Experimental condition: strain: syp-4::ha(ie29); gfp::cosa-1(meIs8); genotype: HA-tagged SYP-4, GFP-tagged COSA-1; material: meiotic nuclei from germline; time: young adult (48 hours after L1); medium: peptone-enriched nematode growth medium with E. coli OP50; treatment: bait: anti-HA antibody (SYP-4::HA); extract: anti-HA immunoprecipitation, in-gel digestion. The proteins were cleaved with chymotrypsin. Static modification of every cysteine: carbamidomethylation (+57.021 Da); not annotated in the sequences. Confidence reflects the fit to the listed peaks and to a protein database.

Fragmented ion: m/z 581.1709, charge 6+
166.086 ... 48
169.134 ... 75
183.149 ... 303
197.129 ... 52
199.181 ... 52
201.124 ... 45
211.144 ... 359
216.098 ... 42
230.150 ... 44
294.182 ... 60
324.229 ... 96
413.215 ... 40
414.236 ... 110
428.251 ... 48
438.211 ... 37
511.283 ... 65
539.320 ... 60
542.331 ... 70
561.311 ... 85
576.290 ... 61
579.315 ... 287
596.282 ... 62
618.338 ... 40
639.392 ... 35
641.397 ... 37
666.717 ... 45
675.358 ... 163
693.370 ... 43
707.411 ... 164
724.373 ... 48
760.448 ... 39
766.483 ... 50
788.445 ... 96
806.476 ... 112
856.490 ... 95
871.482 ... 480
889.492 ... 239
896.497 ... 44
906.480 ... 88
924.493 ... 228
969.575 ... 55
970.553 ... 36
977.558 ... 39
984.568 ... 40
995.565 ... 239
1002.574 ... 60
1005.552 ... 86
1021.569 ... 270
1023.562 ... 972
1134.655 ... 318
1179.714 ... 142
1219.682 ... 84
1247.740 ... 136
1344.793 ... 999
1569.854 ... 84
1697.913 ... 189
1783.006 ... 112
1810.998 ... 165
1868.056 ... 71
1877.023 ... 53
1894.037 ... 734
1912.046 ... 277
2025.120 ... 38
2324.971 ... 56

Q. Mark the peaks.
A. {"166.086": "y1", "294.182": "y2", "579.315": "y5", "707.411": "y6", "806.476": "y7", "1021.569": "y9", "1134.655": "y10", "1247.740": "y11", "1344.793": "y12", "438.211": "b4", "596.282": "b6", "724.373": "b7", "413.215": "b8++", "924.493": "b9", "1023.562": "b10", "1219.682": "b12", "1569.854": "b16", "1697.913": "b18", "1810.998": "b19", "1912.046": "b20", "2025.120": "b21", "906.480": "b9-H2O", "1005.552": "b10-H2O", "1894.037": "b20-H2O", "896.497": "a9", "995.565": "a10", "1783.006": "a19", "169.134": "int. VP-CO", "183.149": "int. IP-CO", "197.129": "int. VP", "201.124": "int. TV", "211.144": "int. IP", "216.098": "int. SQ", "230.150": "int. KT", "324.229": "int. IIP", "414.236": "int. KPST", "428.251": "int. LSQV", "539.320": "int. PLLSQ"}

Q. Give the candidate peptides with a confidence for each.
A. KGHDASKTVVPVVGGHAGITIIPLLSQVKPSTKF [near certain]

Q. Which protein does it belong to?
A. Malate dehydrogenase, mitochondrial (mdh-2, O02640), residues 189 to 222.

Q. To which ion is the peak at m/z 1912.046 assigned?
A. m/z 1912.046 = b20; the first 20 residues (KGHDASKTVVPVVGGHAGIT), charge 1+.